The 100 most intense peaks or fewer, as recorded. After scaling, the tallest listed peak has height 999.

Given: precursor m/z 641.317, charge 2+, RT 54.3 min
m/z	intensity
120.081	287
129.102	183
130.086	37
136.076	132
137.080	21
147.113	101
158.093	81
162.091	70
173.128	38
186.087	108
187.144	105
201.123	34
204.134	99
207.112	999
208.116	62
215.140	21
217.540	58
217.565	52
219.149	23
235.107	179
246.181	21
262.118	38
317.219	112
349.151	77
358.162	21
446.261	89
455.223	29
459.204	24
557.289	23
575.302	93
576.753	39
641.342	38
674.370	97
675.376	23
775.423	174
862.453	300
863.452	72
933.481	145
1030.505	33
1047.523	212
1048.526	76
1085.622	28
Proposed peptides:
  SFNASTVEELGK (prob. 99%)
Modified residues: none
Calculated mass: 1280.6248 Da
Intensity explained: 85%
Bonds covered: 10 of 11
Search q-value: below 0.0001
From protein: DNA topoisomerase 4 subunit A (parC, A0AAX1K3Q6)
Residues: 519-530
Precursor neutral mass: 1280.619 Da
Assigned peaks: 120.081: imm F, 129.102: y1-H2O, 130.086: y1-NH3, 147.113: y1, 158.093: int. NA-CO, 173.128: int. TV-CO, 186.087: int. NA, 201.123: int. TV, 204.134: y2, 207.112: a2, 208.116: a2 isotope, 235.107: b2, 262.118: int. FN, 317.219: y3, 349.151: b3, 358.162: int. VEE, 446.261: y4, 557.289: y5-H2O, 575.302: y5, 674.370: y6, 675.376: y6 isotope, 775.423: y7, 862.453: y8, 863.452: y8 isotope, 933.481: y9, 1030.505: y10-NH3, 1047.523: y10, 1048.526: y10 isotope

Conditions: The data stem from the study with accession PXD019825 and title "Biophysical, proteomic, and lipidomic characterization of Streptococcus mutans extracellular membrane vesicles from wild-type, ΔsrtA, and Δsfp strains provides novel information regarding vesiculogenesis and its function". The biological material was derived from Streptococcus mutans serotype C. The proteins underwent trypsin digestion. Acquisition instrument: Q Exactive HF.